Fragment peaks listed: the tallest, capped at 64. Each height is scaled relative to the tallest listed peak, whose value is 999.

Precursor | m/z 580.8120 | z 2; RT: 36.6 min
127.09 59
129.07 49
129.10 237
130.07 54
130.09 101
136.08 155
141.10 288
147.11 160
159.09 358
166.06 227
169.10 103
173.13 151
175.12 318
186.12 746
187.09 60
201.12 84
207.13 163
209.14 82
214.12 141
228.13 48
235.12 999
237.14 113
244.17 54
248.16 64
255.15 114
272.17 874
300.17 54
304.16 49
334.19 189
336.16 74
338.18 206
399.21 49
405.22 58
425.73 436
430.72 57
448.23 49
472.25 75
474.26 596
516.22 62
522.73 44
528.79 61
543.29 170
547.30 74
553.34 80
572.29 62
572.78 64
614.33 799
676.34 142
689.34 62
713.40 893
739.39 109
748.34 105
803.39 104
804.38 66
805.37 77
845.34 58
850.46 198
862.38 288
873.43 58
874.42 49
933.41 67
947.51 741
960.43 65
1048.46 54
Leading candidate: NVPHVAAAEPR
Conf.: 0.99
Elemental formula: C50H81N17O15
Calculated mass: 1159.6098 Da
Precursor mass error: -0.3 ppm
Backbone bonds with an ion: 8 of 10
Order not shown by the fragments: N1-V2, A8-E9
Ions assigned: y1 at 175.12, a2 at 186.12, internal PH-CO at 207.13, internal HV-CO at 209.14, b2 at 214.12, internal PH at 235.12, internal HV at 237.14, y2-NH3 at 255.15, y2 at 272.17, internal VPH at 334.19, internal PHVA at 405.22, y8^2 at 425.73, b4 at 448.23, y4 at 472.25, y9^2 at 474.26, y5 at 543.29, b5 at 547.30, y6 at 614.33, y7 at 713.40, y8 at 850.46, y9 at 947.51

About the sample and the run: The sample was obtained from Bombyx mori. The sample: material: whole animal; time: pupa, day 3 post-pupation; stage: pupa. The protease used was trypsin. Tandem mass spectra were obtained on Orbitrap Exploris 480 by means of HCD fragmentation.